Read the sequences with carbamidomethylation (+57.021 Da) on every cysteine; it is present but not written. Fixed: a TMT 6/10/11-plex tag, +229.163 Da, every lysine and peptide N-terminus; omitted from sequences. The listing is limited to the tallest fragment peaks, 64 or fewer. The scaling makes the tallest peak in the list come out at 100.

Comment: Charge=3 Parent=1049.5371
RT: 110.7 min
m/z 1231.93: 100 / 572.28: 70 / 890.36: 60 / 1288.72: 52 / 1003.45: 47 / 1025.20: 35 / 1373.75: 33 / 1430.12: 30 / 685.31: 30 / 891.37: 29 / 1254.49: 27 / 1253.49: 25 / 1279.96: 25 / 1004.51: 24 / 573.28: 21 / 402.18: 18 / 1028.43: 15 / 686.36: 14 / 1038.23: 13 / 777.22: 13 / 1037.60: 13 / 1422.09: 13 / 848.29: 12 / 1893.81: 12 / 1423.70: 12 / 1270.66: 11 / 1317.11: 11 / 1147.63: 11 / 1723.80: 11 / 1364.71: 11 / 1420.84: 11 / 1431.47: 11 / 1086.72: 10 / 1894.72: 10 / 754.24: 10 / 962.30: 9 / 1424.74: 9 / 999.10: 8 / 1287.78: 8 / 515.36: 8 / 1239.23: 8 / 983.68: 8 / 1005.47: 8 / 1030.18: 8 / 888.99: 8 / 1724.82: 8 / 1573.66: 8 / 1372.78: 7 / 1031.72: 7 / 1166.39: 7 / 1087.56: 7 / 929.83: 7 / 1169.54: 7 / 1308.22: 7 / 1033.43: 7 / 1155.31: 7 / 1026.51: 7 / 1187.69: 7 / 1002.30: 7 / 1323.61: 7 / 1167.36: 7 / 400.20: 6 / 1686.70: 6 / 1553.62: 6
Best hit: AVS(+79.97)PLLLTTTNSSEGLSM(+15.99)GNYIGLINR - high, 99%
Modifications: phosphorylation on S3 and oxidation on M18 | Formula: C130[13C]4H226N34[15N]O47PS | Theoretical neutral mass: 3145.5933 Da | Mass error: -1.2 ppm | Share of listed intensity explained: 59% | Bonds covered: 14 of 26 | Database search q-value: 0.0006 | Source protein: Interferon-induced, double-stranded RNA-activated protein kinase (EIF2AK2, P19525) | Location: 81-107 | Organism: Homo sapiens | Precursor neutral mass: 3145.589 Da | Residues the ladder does not order: A1-V2, S3-L5, T8-S12, S13-E14, G15-L16, M18-N20, N26-R27
Fragment matches: 402.18 is y3; 515.36 is y4; 572.28 is y5; 685.31 is y6; 848.29 is y7; 1166.39 is y10; 1253.49 is y11; 400.20 is b2; 777.22 is b5; 890.36 is b6; 1003.45 is b7; 754.24 is b12²⁺; 1723.80 is b14; 1893.81 is b16; 1231.93 is b21²⁺; 1317.11 is b23²⁺; 1430.12 is b25²⁺; 1187.69 is b9-H2O; 1239.23 is b22-H3PO4²⁺; 962.30 is y8 or y18-H2O²⁺; 1420.84 is b25-H2O²⁺ or b11; 1423.70 is y13 or y26²⁺; 573.28 is y5 iso1; 686.36 is y6 iso1; 891.37 is b6 iso1; 1004.51 is b7 iso1; 1167.36 is y10 iso1; 1724.82 is b14 iso1; 1894.72 is b16 iso1

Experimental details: The sample analysed here came from Homo sapiens. The study examines how short (3 h) amino acid withdrawal remodels the phosphoproteome of cytosolic and nuclear fractions of HEK293T cells. Fractionated samples from fed and starved cells were combined by TMT labelling, enriched for phosphopeptides and split into high-pH fractions. Conditions of this sample: strain: HEK293T; material: cells; extract: phosphopeptide enrichment (Fe-NTA); fraction: 1. Proteins were digested with trypsin. Acquired on Orbitrap Fusion Lumos with CID. Fragment m/z values are accurate only to about 0.5.